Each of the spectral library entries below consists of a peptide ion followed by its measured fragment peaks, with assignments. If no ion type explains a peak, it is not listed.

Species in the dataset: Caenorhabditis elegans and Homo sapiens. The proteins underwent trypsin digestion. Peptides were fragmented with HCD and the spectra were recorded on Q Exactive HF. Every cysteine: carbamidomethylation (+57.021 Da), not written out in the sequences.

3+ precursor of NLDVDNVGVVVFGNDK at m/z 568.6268
120.081 Th / 0.48 <imm. F>
129.102 Th / 0.35 <y1-18>
130.086 Th / 0.13 <y1-17>
147.113 Th / 0.20 <y1>
157.097 Th / 0.07 <internal VG>
171.149 Th / 0.31 <internal VV-28>
187.108 Th / 0.19 <internal DV-28>
199.144 Th / 0.16 <internal VV>
200.139 Th / 0.67 <a2>
211.107 Th / 0.05 <b2-17>
214.118 Th / 0.05 <internal NV>
215.102 Th / 0.10 <internal DV>
219.150 Th / 0.13 <internal VF-28>
228.135 Th / 0.42 <b2>
230.078 Th / 0.17 <internal DN>
244.130 Th / 0.05 <y2-18>
247.144 Th / 0.07 <internal VF>
256.165 Th / 0.15 <internal VGV>
262.140 Th / 0.26 <y2>
287.099 Th / 0.05 <internal GND>
319.140 Th / 0.09 <internal FGN>
329.145 Th / 0.17 <internal VDN>
343.161 Th / 0.21 <b3>
359.157 Th / 0.11 <y3-17>
376.182 Th / 0.19 <y3>
386.167 Th / 0.06 <internal DNVG>
416.178 Th / 0.11 <y4-17>
433.204 Th / 0.65 <y4>
442.228 Th / 0.10 <b4>
444.173 Th / 0.09 <internal DVDN>
557.260 Th / 0.10 <b5>
563.249 Th / 0.06 <y5-17>
580.273 Th / 1.00 <y5>
654.275 Th / 0.08 <b6-17>
671.298 Th / 0.20 <b6>
679.343 Th / 0.58 <y6>
770.371 Th / 0.06 <b7>
778.411 Th / 0.38 <y7>
810.370 Th / 0.12 <b8-17>
827.386 Th / 0.09 <b8>
877.471 Th / 0.06 <y8>
934.497 Th / 0.21 <y9>
Probability: 99%

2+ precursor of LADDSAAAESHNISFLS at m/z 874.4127
157.134 Th / 0.88 <a2>
185.129 Th / 1.00 <b2>
201.123 Th / 0.30 <y2-18>
219.133 Th / 0.42 <y2>
230.112 Th / 0.15 <internal SAA>
300.083 Th / 0.15 <internal DDS-18>
300.154 Th / 0.40 <b3>
318.092 Th / 0.15 <internal DDS>
339.141 Th / 0.15 <internal SHN>
345.141 Th / 0.18 <internal DSAA>
348.191 Th / 0.22 <y3-18>
415.182 Th / 0.32 <b4>
452.225 Th / 0.20 <internal SHNI>
502.214 Th / 0.19 <b5>
591.750 Th / 0.19 <b12^2>
626.276 Th / 0.15 <b7-18>
644.291 Th / 0.15 <b7>
682.809 Th / 0.23 <b14-18^2>
1182.498 Th / 0.36 <b12>
1295.582 Th / 0.22 <b13>
1382.613 Th / 0.20 <b14>
1511.672 Th / 0.20 <b15-18>
1529.683 Th / 0.17 <b15>
Probability: 99%

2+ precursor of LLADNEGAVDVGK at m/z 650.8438
102.056 Th / 0.22 <imm. E>
129.102 Th / 0.41 <y1-18>
130.087 Th / 0.21 <y1-17>
147.113 Th / 0.52 <y1>
186.124 Th / 0.15 <y2-18>
187.108 Th / 0.19 <y2-17>
199.181 Th / 1.00 <a2>
204.134 Th / 0.35 <y2>
227.176 Th / 0.52 <b2>
303.203 Th / 0.21 <y3>
343.160 Th / 0.14 <internal GAVD>
418.230 Th / 0.19 <y4>
645.358 Th / 0.21 <y7>
888.450 Th / 0.10 <y9>
1003.470 Th / 0.15 <y10>
1074.505 Th / 0.30 <y11>
Probability: 99%

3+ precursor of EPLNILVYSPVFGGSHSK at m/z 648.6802
136.076 Th / 0.85 <imm. Y>
169.134 Th / 0.67 <internal PV-28>
185.092 Th / 0.07 <internal SP>
185.165 Th / 0.17 <internal LV-28>
197.129 Th / 0.31 <internal PV>
199.180 Th / 0.11 <internal IL-28>
200.139 Th / 0.17 <internal LN-28>
209.092 Th / 0.13 <b2-18>
213.160 Th / 0.11 <internal LV>
225.099 Th / 0.10 <internal SH>
227.175 Th / 0.11 <internal IL>
228.134 Th / 0.27 <internal LN>
233.092 Th / 0.11 <internal YS-18>
234.145 Th / 0.09 <y2>
251.102 Th / 0.09 <internal YS>
325.188 Th / 0.17 <internal PLN>
341.218 Th / 0.14 <internal LNI>
360.178 Th / 0.13 <y7^2>
371.203 Th / 0.17 <y3>
436.219 Th / 0.25 <b4-18>
437.210 Th / 0.09 <b4-17>
438.271 Th / 0.14 <internal PLNI>
458.236 Th / 0.31 <y4>
515.260 Th / 0.15 <y5>
549.304 Th / 0.59 <b5-18>
551.354 Th / 0.08 <internal PLNIL>
554.268 Th / 0.09 <y6-18>
567.315 Th / 0.14 <b5>
572.280 Th / 0.65 <y6>
662.387 Th / 0.18 <b6-18>
663.379 Th / 0.08 <b6-17>
680.400 Th / 0.14 <b6>
701.347 Th / 0.12 <y7-18>
719.347 Th / 1.00 <y7>
779.465 Th / 0.23 <b7>
818.414 Th / 0.30 <y8>
915.471 Th / 0.55 <y9>
985.463 Th / 0.11 <y10-17>
1002.496 Th / 0.17 <y10>
1165.557 Th / 0.15 <y11>
Probability: 99%